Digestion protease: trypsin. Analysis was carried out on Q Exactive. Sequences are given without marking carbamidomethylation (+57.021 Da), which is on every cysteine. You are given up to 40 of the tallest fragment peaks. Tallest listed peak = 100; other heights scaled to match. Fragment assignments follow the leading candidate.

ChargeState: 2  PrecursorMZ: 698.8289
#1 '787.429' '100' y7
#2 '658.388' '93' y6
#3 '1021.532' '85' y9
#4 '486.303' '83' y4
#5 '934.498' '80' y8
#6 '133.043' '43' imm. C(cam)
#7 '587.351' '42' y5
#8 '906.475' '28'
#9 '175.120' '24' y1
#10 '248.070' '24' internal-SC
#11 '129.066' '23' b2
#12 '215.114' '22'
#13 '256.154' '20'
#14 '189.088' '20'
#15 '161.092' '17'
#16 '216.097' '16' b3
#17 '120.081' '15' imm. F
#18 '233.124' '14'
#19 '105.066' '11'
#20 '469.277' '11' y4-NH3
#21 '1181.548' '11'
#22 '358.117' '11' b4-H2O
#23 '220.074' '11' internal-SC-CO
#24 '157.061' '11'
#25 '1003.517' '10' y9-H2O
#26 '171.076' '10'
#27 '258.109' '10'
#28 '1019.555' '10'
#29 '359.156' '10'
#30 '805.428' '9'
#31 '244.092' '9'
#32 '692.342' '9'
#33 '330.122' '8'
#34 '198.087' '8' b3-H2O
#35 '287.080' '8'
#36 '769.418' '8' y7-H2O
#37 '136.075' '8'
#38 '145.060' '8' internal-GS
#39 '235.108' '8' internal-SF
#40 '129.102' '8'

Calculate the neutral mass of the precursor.
1395.643 Da, from (m/z − 1.00728) × 2.

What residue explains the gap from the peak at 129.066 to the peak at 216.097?
The residue matching the gap of 87.031 is serine (S), residue mass 87.032.

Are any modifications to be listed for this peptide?
No modification to report.

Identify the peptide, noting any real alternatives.
AGSCSFEATPTLR [99%]

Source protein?
Membrane protein insertase YidC (yidC, Q1CVG1), residues 302 to 314.

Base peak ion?
The peak at m/z 787.429 is y7: the last 7 residues (EATPTLR), charge 1+.

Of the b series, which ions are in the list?
b2 and b3.

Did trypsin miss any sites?
Zero.